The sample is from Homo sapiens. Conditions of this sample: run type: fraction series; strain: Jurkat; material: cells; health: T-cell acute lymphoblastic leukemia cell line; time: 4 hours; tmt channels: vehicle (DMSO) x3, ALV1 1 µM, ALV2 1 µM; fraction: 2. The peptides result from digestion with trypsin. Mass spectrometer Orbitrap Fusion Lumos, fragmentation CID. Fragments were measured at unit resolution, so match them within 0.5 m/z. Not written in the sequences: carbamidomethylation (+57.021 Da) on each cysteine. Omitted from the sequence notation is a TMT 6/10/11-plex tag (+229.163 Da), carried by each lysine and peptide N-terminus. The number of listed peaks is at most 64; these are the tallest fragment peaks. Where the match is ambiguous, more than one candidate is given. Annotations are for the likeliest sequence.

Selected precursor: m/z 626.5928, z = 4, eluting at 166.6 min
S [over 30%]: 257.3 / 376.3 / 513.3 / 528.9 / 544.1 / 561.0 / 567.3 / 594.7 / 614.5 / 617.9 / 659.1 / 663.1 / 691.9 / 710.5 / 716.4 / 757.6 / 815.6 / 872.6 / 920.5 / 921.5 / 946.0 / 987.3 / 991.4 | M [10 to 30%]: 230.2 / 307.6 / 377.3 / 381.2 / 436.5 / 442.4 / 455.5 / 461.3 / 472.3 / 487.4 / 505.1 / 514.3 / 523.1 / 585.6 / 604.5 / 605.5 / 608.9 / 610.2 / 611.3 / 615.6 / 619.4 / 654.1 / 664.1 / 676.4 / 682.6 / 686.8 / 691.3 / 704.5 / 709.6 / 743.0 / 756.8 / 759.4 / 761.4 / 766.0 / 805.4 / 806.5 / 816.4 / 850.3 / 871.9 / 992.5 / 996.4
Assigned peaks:
y1 +K: 376.3
y2 +H: 513.3
y2++: 257.3
y3 +T: 614.5
y4 +F: 761.4
y9++: 663.1
y10++ +G: 691.3
y12+++ +AM: 528.9
y13++ +D: 850.3
y13+++: 567.3
b2 +EI: 472.3
b3 +F: 619.4
b4 +G: 676.4
b5 +E: 805.4
b6 +D: 920.5
b7 +A: 991.4
b10++ +MGH: 659.1
b11++ +T: 709.6
b12++ +I: 766.0
b13++ +V: 815.6
y11++ or b12-H2O++: 756.8
y1 isotope: 377.3
y2 isotope: 514.3
Best candidate: EIFGEDAMGHTIVLFTHK, 0.99
Chemical formula: C109[13C]8H181N25[15N]2O31S | Monoisotopic mass: 2502.3347 Da | Precursor error: +3.0 ppm | Intensity explained: 41% | Bond coverage: 16 of 17 | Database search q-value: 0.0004 | Observed mass: 2502.342 Da | Order taken from the database: E1-I2